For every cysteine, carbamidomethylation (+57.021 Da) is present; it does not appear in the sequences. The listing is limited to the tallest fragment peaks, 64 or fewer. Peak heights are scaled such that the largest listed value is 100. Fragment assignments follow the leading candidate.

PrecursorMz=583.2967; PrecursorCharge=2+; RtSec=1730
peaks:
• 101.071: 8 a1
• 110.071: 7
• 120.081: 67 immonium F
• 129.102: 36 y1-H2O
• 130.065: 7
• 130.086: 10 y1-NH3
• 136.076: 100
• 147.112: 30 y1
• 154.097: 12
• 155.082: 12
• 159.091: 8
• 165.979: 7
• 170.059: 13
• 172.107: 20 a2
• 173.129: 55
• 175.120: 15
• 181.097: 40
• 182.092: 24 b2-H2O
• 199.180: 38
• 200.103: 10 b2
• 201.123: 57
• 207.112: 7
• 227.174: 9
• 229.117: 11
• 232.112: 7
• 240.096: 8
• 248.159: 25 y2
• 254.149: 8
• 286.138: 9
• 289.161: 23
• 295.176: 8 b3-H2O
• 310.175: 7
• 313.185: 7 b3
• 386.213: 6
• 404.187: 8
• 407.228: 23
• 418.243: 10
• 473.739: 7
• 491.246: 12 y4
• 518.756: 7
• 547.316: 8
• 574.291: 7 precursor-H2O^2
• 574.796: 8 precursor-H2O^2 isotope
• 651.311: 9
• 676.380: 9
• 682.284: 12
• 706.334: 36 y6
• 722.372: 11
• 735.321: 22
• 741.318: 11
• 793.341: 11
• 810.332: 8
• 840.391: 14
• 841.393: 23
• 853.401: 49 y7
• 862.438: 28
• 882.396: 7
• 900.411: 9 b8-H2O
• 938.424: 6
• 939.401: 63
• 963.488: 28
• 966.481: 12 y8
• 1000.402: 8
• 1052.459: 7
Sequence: QAIFSQQDTK
Certainty: very high, 99%
Elemental formula: C50H80N14O18 | Monoisotopic mass: 1164.5775 Da | Precursor mass error: +1.2 ppm | Explained intensity: 32% | Source protein: Guanylate kinase (gmk, A0A9Q3LDE5) | Location: 23-32 | Order not shown by the fragments: Q1-A2, S5-Q6, Q7-D8

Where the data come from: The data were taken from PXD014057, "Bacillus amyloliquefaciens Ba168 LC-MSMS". Species: Bacillus amyloliquefaciens. Experimental condition: strain: Ba168 (CGMCC 6462); material: culture supernatant proteins; medium: inorganic nitrogen medium (glucose, ammonium sulfate); time: 72 h; extract: ammonium sulfate precipitate, tryptic digest. Proteins were cut into peptides with trypsin. MS/MS acquired on Q Exactive.